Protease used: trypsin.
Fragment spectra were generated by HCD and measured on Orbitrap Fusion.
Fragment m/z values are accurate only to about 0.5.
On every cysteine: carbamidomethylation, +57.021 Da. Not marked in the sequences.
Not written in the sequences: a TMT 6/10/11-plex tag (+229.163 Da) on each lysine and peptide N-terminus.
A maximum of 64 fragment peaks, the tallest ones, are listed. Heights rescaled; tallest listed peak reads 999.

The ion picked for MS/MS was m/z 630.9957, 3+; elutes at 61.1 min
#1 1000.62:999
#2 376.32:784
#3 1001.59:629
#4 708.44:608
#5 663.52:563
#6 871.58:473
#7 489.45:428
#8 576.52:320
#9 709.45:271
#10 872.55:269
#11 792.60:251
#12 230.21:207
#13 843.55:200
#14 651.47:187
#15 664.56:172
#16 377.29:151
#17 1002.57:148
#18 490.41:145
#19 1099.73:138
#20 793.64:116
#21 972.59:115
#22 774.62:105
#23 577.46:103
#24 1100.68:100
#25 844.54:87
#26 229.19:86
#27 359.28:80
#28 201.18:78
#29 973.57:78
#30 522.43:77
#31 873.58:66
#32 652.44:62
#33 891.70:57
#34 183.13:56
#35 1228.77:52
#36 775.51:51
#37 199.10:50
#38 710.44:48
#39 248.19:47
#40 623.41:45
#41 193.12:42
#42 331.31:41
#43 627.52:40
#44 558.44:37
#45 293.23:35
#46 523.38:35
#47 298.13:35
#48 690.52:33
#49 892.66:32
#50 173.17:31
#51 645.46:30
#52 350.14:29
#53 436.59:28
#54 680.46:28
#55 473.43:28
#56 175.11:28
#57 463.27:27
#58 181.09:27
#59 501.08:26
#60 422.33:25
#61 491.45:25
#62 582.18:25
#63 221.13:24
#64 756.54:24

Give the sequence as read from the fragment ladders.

Charge 3+ and m/z 630.9957 put the neutral mass of the precursor at 1889.965 Da.

The y ions, taken from the C-terminus, build up from water plus a proton (19.018):
y1 376.32: +357.30 = K(+229.16)
y2 489.45: +113.13 = L/I
y3 576.52: +87.07 = S
y4 663.52: +87.00 = S
y5 792.60: +129.08 = E
y6 891.70: +99.10 = V
Taking the last y ion from MH+ leaves 999.27 = a stretch of undetermined residues

b ions, from the N-terminus, starting at a proton (1.007):
b1 359.28: +358.27 = E with the terminal +229.16
b2 522.43: +163.15 = Y
b3 651.47: +129.04 = E
b4 708.44: +56.97 = G
b5 871.58: +163.14 = Y
b6 1000.62: +129.04 = E
b7 1099.73: +99.11 = V
b8 1228.77: +129.04 = E

Matched to EYEGYEVESSLK, 1889.966 Da calc. These steps cannot tell L from I.

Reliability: 99%
Labelled peaks:
  376.32 y1
  489.45 y2
  576.52 y3
  663.52 y4
  792.60 y5
  891.70 y6
  359.28 b1
  522.43 b2
  651.47 b3
  708.44 b4
  871.58 b5
  1000.62 b6
  501.08 b6++
  1099.73 b7
  1228.77 b8
  558.44 y3-H2O
  645.46 y4-H2O
  774.62 y5-H2O
  690.52 b4-H2O
  331.31 a1
  623.41 a3
  680.46 a4
  843.55 a5
  972.59 a6
  377.29 y1 isotope
  490.41 y2 isotope
  523.38 b2 isotope
  577.46 y3 isotope
  652.44 b3 isotope
  664.56 y4 isotope
  709.45 b4 isotope
  793.64 y5 isotope
  872.55 b5 isotope
  892.66 y6 isotope
  1001.59 b6 isotope
  1100.68 b7 isotope